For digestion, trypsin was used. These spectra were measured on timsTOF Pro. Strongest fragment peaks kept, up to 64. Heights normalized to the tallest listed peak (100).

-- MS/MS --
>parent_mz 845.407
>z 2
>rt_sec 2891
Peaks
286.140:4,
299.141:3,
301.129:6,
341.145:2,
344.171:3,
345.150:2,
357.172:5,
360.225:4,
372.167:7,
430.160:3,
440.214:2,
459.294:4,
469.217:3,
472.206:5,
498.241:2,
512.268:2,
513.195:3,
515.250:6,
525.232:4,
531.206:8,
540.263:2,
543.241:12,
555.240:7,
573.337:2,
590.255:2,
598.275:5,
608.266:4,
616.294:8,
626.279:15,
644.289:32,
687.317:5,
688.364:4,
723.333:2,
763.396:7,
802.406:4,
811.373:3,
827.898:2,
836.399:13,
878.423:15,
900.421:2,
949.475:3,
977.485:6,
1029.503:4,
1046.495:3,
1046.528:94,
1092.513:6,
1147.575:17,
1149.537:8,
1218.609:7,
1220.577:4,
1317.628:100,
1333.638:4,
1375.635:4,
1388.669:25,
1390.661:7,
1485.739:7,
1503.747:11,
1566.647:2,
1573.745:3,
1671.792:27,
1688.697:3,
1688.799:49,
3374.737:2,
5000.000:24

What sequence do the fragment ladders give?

From precursor m/z 845.407 and charge 2+, the neutral mass comes to 1688.799 Da.

We read the y series from the C-terminus, starting from water plus a proton (19.018):
y(n) 360.225: +341.207 = a gap of unknown composition
y(n) 459.294: +99.069 = V
y(n) 573.337: +114.043 = N
y(n) 688.364: +115.027 = D
y(n) 802.406: +114.042 = N
y(n) 949.475: +147.069 = F
y(n) 1046.528: +97.053 = P
y(n) 1147.575: +101.047 = T
y(n) 1218.609: +71.034 = A
y(n) 1333.638: +115.029 = D
y(n) 1390.661: +57.023 = G
y(n) 1503.747: +113.086 = L/I
How far from the last y ion to MH+? 186.06 = a mass that would fit W, or A + D, or E + G

b-ion ladder, read starting at the N-terminus, from a single proton (1.007):
b(n) 472.206: +471.199 = a gap of unknown composition
b(n) 543.241: +71.035 = A
b(n) 644.289: +101.048 = T

These singly charged ions give only part of the sequence: <186.06>LGDATPFNDNV<341.207>. I and L are not distinguished.

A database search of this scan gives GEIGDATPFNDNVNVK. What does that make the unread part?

186.06 Da is GE, whose residues add up to 186.064.
341.207 Da is NVK, whose residues add up to 341.206.
Calculated mass 1688.801 Da; observed 1688.799 Da.

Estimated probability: 0.99
Ion assignments:
1046.528,y9
644.289,b7
1147.575,y10
626.279,b7-H2O
836.399,precursor-H2O++
543.241,b6
1503.747,y14
616.294,a7
1218.609,y11
1485.739,y14-H2O
1390.661,y13
515.250,y9-NH3++
472.206,b5
687.317,y13-NH3++
1333.638,y12
1029.503,y9-NH3
360.225,y3
459.294,y4
286.140,internal-IGD
525.232,b6-H2O
688.364,y6
802.406,y7
949.475,y8
573.337,y5
723.333,b8-H2O